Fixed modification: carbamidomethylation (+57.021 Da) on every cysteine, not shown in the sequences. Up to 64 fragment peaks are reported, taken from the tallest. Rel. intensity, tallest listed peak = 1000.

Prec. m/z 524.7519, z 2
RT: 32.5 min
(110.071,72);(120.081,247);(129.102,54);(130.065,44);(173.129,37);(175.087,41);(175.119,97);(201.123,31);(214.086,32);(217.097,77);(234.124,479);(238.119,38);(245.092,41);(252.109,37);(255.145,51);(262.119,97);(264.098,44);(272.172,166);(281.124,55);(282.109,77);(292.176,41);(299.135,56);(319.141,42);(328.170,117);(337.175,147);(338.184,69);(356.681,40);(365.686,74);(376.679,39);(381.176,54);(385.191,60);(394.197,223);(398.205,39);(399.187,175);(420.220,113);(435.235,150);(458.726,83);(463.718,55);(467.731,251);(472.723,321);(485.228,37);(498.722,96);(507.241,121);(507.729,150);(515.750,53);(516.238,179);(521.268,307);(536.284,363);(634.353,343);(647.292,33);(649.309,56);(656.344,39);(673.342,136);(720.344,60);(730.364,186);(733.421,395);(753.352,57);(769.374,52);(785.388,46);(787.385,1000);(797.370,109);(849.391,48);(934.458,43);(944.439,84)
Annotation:
  175.119 y1+ +R
  272.172 y2+ +P
  435.235 y3+ +Y
  536.284 y4+ +T
  673.342 y5+ +H
  337.175 y5++
  730.364 y6+ +G
  365.686 y6++
  787.385 y7+ +G
  394.197 y7++
  934.458 y8+ +F
  467.731 y8++
  262.119 b2+ +NF
  319.141 b3+ +G
  255.145 y2-NH3+
  328.170 y5-H2O++
  356.681 y6-H2O++
  769.374 y7-H2O+
  385.191 y7-H2O++
  458.726 y8-H2O++
  245.092 b2-NH3+
  234.124 a2+
  515.750 parent-H2O++
  516.238 parent-NH3++
  252.109 int GGH
  110.071 Imm-H
  120.081 Imm-F
Top candidate: NFGGHTYPR [99%]
Mods: none | Matched intensity: 56% | Backbone bonds with an ion: 8 of 8 | Protein: Probable succinate dehydrogenase [iron-sulfur subunit] (Succinic dehydrogenase) (Rv0248c, O53670) | Position in protein: 120-128 | Organism: Mycobacterium tuberculosis | Precursor neutral mass: 1047.489 Da | Order taken from the database: none

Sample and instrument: Species sampled: Mycobacterium tuberculosis H37Rv. Cleaved with trypsin. The measurements were made on Orbitrap Eclipse.